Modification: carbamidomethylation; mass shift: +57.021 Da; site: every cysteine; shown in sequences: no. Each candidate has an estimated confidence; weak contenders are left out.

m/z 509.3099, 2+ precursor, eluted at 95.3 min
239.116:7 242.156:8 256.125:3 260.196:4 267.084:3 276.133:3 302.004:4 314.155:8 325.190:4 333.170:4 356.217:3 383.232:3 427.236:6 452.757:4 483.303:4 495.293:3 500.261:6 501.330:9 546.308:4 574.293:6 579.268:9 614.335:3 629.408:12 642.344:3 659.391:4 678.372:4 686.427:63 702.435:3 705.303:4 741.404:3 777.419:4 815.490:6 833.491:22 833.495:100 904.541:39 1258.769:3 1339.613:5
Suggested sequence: LAFGQQLLK, high
Theoretical neutral mass: 1016.6019 Da
Error: +3.3 ppm
Intensity explained: 41%
Bonds covered: 6 of 8
Protein: Nuclear pore complex protein Nup153 (ranbp2.L, A0A8J1MB46)
Residues: 1400-1408
Organism: Xenopus laevis
Order taken from the database: Q6-L7, L8-K9
Assignments:
260.196 y2
276.133 internal-AFG
452.757 y8++
501.330 y4
629.408 y5
686.427 y6
741.404 b7-NH3
833.491 y7
904.541 y8

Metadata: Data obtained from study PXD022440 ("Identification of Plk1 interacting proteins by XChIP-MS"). The sample is from Xenopus laevis. The sample: material: chromatin immunoprecipitate from sperm nuclei replicated in egg extract; extract: formaldehyde cross-linked chromatin immunoprecipitation, in-gel tryptic digest. The protein sample was treated with trypsin for digestion. Acquisition was done on TripleTOF 4600.